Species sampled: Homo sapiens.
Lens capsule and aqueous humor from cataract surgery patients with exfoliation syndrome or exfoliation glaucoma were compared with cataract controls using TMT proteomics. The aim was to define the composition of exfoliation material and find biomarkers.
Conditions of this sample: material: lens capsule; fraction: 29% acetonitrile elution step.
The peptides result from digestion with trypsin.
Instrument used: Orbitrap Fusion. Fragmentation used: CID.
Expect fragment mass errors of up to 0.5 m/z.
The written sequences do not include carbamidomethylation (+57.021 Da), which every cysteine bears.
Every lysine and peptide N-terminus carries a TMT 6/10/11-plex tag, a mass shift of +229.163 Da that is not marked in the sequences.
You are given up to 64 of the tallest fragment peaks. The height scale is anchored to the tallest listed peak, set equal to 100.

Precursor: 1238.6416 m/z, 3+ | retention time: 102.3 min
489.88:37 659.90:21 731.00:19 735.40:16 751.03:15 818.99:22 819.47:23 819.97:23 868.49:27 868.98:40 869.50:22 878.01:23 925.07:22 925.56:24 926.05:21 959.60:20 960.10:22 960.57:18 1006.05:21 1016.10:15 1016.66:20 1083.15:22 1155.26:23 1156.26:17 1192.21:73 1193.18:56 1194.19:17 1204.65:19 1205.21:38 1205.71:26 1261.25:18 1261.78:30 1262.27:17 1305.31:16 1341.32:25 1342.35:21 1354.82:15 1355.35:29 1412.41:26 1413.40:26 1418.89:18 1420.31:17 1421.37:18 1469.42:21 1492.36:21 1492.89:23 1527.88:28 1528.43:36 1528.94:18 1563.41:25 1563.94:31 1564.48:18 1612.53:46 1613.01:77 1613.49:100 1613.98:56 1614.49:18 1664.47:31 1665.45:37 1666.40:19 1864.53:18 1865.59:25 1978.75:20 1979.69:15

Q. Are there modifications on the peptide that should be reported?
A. No.

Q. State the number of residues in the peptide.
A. Residue count: 32.

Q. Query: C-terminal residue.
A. Arginine (R)

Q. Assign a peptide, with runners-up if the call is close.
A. VHWVYQLGEAGPAVLSIDEDIGEQFAAVSLDR
Confidence in the match: 99%

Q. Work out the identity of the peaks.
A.
ion	m/z
b28++	1613.01
y11	1192.21
y11 M+1	1193.18
b14++	868.98
b20++	1205.21
y4	489.88
y15 M+1	1665.45
y15	1664.47
b21++	1261.78
b26++	1527.88
b10 M+1	1413.40
b10	1412.41
b9	1341.32
b27++	1563.41
b15++	925.56
b13++	819.47
y8	878.01
b7	1155.26
b18++	1083.15
y6	659.90
y9	1006.05
b11	1469.42
b25++	1492.36
b9 M+1	1342.35
y7	731.00
b24++	1418.89
y13 M+1	1421.37
y17	1864.53
y13	1420.31
b7 M+1	1156.26
b11++	735.40
y12	1305.31
b4	751.03
b23++	1354.82

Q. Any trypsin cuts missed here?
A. No, none.

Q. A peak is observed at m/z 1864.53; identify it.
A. The ion y17 gives the peak at m/z 1864.53; it corresponds to the last 17 residues (SIDEDIGEQFAAVSLDR), charge 1+.